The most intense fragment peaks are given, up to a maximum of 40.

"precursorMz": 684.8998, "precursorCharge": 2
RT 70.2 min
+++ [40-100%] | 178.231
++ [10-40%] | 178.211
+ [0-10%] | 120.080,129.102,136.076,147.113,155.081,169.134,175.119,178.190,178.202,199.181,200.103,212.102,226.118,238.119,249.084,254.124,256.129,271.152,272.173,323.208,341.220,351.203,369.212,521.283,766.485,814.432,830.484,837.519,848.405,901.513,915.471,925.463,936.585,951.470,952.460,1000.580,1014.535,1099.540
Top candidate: PGTIVAPM(ox)AGLVVK
Certainty: 90%
PTMs: oxidation on M8
Formula: C62H109N15O17S
Cleavages seen: 6 of 13
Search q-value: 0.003
Neutral mass: 1367.785 Da
Termini: one end was not made by the enzyme
Residues the ladder does not order: P1-G2, P7-V13
Ions assigned: y1 = 147.113, y8 = 830.484, y9 = 901.513, y10 = 1000.580, b2 = 155.081, b3 = 256.129, b4 = 369.212, y1-H2O = 129.102, y8-CH4SO = 766.485, y9-CH4SO = 837.519, y10-CH4SO = 936.585, b3-H2O = 238.119, b4-H2O = 351.203, a4 = 341.220

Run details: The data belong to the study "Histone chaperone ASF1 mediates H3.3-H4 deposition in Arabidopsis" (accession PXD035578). The origin of the sample is Arabidopsis thaliana. The study asks whether the Arabidopsis histone chaperone ASF1 works with the HIRA (H3.3) or CAF-1 (H3.1) deposition pathway. Immunoprecipitation-mass spectrometry of tagged ASF1A and ASF1B from inflorescences identified interacting proteins, alongside genetic, chromatin and transcriptomic analyses of asf1 mutants. The peptides come from proteins digested with trypsin. Spectra were acquired by HCD fragmentation.